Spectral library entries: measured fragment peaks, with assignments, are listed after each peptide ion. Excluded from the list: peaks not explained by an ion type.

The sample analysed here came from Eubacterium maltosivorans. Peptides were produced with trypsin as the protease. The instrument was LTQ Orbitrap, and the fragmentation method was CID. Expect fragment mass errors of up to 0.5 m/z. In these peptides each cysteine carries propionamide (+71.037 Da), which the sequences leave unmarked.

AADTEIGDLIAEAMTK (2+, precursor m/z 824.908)
Peak: 450.3 / 10 y4
Peak: 488.1 / 10 b5
Peak: 601.0 / 28 b6
Peak: 650.5 / 51 y6
Peak: 651.4 / 7 y6 iso1
Peak: 658.4 / 8 b7
Peak: 763.4 / 28 y7
Peak: 773.4 / 6 b8
Peak: 886.3 / 26 b9
Peak: 981.5 / 9 b10-H2O
Peak: 991.3 / 12 y9
Peak: 992.5 / 6 y9 iso1
Peak: 999.3 / 51 b10
Peak: 1000.3 / 25 b10 iso1
Peak: 1048.4 / 100 y10
Peak: 1049.6 / 46 y10 iso1
Peak: 1070.4 / 44 b11
Peak: 1161.4 / 67 y11
Peak: 1199.2 / 24 b12
Peak: 1391.6 / 8 y13
Peak: 1502.6 / 7 b15
Probability: 0.99